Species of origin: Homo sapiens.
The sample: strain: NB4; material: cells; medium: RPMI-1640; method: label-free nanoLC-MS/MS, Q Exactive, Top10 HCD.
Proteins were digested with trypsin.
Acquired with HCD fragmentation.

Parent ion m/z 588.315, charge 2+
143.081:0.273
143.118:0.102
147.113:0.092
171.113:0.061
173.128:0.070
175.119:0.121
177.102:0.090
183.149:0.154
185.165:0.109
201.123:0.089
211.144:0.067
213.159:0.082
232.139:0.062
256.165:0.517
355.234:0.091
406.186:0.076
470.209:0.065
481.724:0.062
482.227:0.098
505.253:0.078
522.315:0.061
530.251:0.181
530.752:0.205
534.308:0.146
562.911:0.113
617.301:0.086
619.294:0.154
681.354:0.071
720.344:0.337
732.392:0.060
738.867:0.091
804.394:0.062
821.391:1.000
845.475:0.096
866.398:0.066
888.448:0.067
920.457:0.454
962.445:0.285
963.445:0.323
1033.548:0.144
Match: (carb)-VLVTTNVC(cam)AR, probability 99%
Modifications: carbamylation on the N-terminus and carbamidomethylation on C8; Chemical formula: C48H86N16O16S; Intensity explained: 57%; Bonds covered: 8 of 9; Order not fixed by the main ion series: C8-A9
Labelled peaks: 821.391 y7 | 256.165 b2 | 920.457 y8 | 720.344 y6 | 143.081 b1 | 619.294 y5 | 1033.548 y9 | 175.119 y1 | 185.165 int(LV-28) | 355.234 b3 | 201.123 int(VT) | 213.159 int(LV) | 505.253 y4 | 406.186 y3 | 173.128 int(VT-28)